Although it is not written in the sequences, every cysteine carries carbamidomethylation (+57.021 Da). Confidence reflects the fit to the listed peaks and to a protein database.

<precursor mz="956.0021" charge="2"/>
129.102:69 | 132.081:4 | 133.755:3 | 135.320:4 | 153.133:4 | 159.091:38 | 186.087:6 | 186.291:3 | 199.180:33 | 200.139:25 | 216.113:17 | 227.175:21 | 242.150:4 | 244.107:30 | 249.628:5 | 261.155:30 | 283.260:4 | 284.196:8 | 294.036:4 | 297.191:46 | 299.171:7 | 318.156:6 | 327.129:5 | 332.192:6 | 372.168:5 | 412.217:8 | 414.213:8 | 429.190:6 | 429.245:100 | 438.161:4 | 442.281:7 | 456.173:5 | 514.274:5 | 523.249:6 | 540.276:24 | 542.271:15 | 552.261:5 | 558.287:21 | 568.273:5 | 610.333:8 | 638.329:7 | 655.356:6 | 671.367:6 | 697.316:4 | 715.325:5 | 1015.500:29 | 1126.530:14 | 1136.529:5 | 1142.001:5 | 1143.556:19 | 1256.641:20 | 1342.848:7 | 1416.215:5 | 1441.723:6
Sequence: LIGWGQIQGGETIEPAKN
Match confidence: almost certain
Mods: none; Molecular formula: C85H135N23O27; Share of listed intensity explained: 73%; Bond coverage: 11 of 17; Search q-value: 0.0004; Neutral mass: 1909.990 Da
Fragment annotation:
159.091	immonium W
186.087	int(GQ)
199.180	a2
200.139	int(AK)
216.113	int(GW-CO)
227.175	b2
242.150	int(QI)
244.107	int(GW)
261.155	y2
284.196	b3
297.191	int(PAK)
299.171	int(GQI)
332.192	y3
372.168	int(WGQ)
412.217	y4-NH3
414.213	int(IGWG)
429.190	int(GWGQ)
429.245	y4
540.276	y5-H2O
558.287	y5
638.329	b6-NH3
655.356	b6
671.367	y6
1015.500	y10
1126.530	y11-NH3
1143.556	y11
1256.641	y12
1441.723	y14

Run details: The proteins underwent trypsin digestion. The instrument was Orbitrap Fusion.